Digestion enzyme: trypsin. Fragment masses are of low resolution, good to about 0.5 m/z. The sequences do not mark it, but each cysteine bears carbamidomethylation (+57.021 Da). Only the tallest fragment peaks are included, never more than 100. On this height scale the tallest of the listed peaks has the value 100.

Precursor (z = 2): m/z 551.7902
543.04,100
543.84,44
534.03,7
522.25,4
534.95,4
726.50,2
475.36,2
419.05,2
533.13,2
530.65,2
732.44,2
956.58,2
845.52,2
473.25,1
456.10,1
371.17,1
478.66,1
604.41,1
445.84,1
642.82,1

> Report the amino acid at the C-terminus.
Lysine, K.

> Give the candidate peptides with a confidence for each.
* QELQEAKEK: 99%

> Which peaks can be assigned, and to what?
- precursor-H2O++, 543.04
- y4, 475.36

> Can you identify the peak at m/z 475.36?
The signal at m/z 475.36 is annotated y4: the last 4 residues (AKEK), charge 1+.

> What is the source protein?
Nuclear mitotic apparatus protein 1 (NUMA1, Q14980), residues 847 to 855.

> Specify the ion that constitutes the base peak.
The signal at m/z 543.04 is annotated precursor-H2O++: the whole peptide after loss of water.

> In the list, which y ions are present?
y4.